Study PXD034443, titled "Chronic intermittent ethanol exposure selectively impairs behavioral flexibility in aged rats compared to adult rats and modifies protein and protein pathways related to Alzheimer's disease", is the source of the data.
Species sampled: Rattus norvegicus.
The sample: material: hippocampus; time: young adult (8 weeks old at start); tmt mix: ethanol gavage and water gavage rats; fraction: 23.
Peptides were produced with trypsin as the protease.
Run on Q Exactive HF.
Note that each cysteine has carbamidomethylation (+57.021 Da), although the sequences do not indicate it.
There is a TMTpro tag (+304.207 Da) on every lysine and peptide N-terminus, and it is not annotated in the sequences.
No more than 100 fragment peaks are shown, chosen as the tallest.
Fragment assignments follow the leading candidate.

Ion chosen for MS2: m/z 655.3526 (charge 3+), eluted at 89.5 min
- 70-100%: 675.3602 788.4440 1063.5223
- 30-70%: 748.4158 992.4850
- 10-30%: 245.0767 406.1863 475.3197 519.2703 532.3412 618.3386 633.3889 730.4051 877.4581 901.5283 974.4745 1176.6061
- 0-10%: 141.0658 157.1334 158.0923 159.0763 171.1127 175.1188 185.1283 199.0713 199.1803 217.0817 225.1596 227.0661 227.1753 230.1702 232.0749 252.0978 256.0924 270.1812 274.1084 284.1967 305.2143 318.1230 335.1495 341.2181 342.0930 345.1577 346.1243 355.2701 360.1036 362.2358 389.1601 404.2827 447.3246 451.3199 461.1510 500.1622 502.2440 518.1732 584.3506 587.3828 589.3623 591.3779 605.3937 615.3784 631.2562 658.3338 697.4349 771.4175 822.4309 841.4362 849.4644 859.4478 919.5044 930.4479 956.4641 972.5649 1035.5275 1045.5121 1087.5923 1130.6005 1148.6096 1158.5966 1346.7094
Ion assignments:
| m/z | ion |
|---|---|
| 141.0658 | GT-H2O internal |
| 157.1334 | AI-CO internal |
| 158.0923 | y1-NH3 |
| 159.0763 | GT internal |
| 171.1127 | LG internal |
| 175.1188 | y1 |
| 185.1283 | AI internal |
| 199.0713 | TD-H2O internal |
| 199.1803 | II-CO internal |
| 217.0817 | TD internal |
| 227.0661 | DE-H2O internal |
| 227.1753 | II internal |
| 232.0749 | AC internal |
| 245.0767 | DE internal |
| 270.1812 | IGV internal |
| 284.1967 | IIG internal |
| 305.2143 | tag ion |
| 318.1230 | y2-NH3 |
| 335.1495 | y2 |
| 341.2181 | GVLA internal |
| 342.0930 | DED-H2O internal |
| 345.1577 | LAC internal |
| 346.1243 | TDE internal |
| 360.1036 | DED internal |
| 362.2358 | b1 |
| 389.1601 | y3-NH3 |
| 406.1863 | y3 |
| 447.3246 | a2 |
| 461.1510 | TDED internal |
| 475.3197 | b2 |
| 502.2440 | y4-NH3 |
| 519.2703 | y4 |
| 532.3412 | b3 |
| 605.3937 | a4 |
| 615.3784 | b4-H2O |
| 618.3386 | y5 |
| 633.3889 | b4 |
| 658.3338 | y6-NH3 |
| 675.3602 | y6 |
| 730.4051 | b5-H2O |
| 748.4158 | b5 |
| 771.4175 | y7-NH3 |
| 788.4440 | y7 |
| 849.4644 | a6 |
| 859.4478 | b6-H2O |
| 877.4581 | b6 |
| 901.5283 | y8 |
| 972.5649 | y9 |
| 974.4745 | b7-H2O |
| 992.4850 | b7 |
| 1035.5275 | a8 |
| 1045.5121 | b8-H2O |
| 1063.5223 | b8 |
| 1087.5923 | y10 |
| 1148.6096 | a9 |
| 1158.5966 | b9-H2O |
| 1176.6061 | b9 |
| 1346.7094 | b11 |
Best match: GLGTDEDAIIGVLACR (0.99)
Modified residues: only the fixed ones
Calculated mass: 1963.0369 Da
Explained intensity: 95%
Bond coverage: 15 of 15
From protein: Annexin A4 (Anxa4, P55260)
Location: 29-44